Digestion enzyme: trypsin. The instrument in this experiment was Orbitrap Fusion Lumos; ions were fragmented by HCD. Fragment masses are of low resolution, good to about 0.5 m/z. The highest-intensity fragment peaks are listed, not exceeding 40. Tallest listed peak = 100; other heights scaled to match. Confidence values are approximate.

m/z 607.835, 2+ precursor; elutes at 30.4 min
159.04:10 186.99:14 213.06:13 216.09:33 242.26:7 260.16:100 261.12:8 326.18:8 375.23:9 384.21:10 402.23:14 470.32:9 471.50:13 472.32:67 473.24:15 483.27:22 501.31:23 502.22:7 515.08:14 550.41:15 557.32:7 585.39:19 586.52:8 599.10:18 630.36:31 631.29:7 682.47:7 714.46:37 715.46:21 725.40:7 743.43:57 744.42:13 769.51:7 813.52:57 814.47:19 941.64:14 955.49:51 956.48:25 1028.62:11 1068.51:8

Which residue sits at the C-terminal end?
Lysine (K)

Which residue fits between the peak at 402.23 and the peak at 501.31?
The observed gap, 99.08, agrees with the residue mass of valine (V), 99.07.

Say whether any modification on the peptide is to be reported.
None to report.

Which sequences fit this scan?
{"DASKVEIPDIK": "99%"}

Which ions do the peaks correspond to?
260.16,y2+
472.32,y4+
743.43,b7+
813.52,y7+
955.49,b9+
714.46,y6+
630.36,b6+
956.48,b9+ M+1
501.31,b5+
483.27,b5-H2O+
715.46,y6+ M+1
814.47,y7+ M+1
585.39,y5+
599.10,p-H2O++
473.24,y4+ M+1
550.41,y10++
402.23,b4+
515.08,y9++
186.99,b2+
941.64,y8+
744.42,b7+ M+1
471.50,y8++
1028.62,y9+
159.04,a2+
384.21,b4-H2O+
375.23,y3+
586.52,y5+ M+1
1068.51,b10+
631.29,b6+ M+1
725.40,b7-H2O+
242.26,y2-H2O+
502.22,b5+ M+1

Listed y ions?
y2, y3, y4, y5, y6, y7, y8, y9 and y10.

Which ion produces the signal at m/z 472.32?
That's y4+ at m/z 472.32, in other words the last 4 residues (PDIK), charge 1+.